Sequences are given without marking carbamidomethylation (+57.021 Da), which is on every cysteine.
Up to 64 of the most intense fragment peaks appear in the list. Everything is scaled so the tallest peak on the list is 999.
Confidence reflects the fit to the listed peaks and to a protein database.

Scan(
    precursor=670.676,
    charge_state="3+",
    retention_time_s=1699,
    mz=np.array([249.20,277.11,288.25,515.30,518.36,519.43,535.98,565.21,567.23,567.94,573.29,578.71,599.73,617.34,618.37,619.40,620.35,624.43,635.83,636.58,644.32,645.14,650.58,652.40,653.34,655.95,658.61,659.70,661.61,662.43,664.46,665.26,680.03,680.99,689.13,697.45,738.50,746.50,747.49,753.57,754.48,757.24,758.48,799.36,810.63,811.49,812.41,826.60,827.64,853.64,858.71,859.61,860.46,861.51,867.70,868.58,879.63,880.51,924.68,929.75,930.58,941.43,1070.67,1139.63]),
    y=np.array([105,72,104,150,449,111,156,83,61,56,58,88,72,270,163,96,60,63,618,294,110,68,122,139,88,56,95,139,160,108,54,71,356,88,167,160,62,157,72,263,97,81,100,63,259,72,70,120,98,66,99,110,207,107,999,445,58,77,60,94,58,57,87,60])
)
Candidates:
1. YLNNFCKPINEVTEIR, 99%
Modifications: only the fixed ones
Monoisotopic mass: 2009.0040 Da
Annotated peaks:
249.20,a2
277.11,b2
288.25,y2
518.36,y4
535.98,y9^2+
578.71,y14^3+
617.34,y5
652.40,b5
680.03,y11^2+
697.45,b11^2+
746.50,y6
747.49,y6 M+1
753.57,y12^2+
810.63,y13^2+
812.41,b6
860.46,y7
861.51,y7 M+1
867.70,y14^2+
1070.67,y9

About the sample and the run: The sample material stems from Eubacterium limosum. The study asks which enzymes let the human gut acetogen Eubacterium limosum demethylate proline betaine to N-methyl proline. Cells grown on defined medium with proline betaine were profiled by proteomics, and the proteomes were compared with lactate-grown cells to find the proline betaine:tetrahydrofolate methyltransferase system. The sample: strain: ATCC 8486; material: cells; medium: defined medium with 50 mM proline betaine; treatment: growth substrate proline betaine. Proteolysis was carried out with trypsin. MS/MS acquired on Orbitrap Fusion. Fragments were measured at unit resolution, so match them within 0.5 m/z.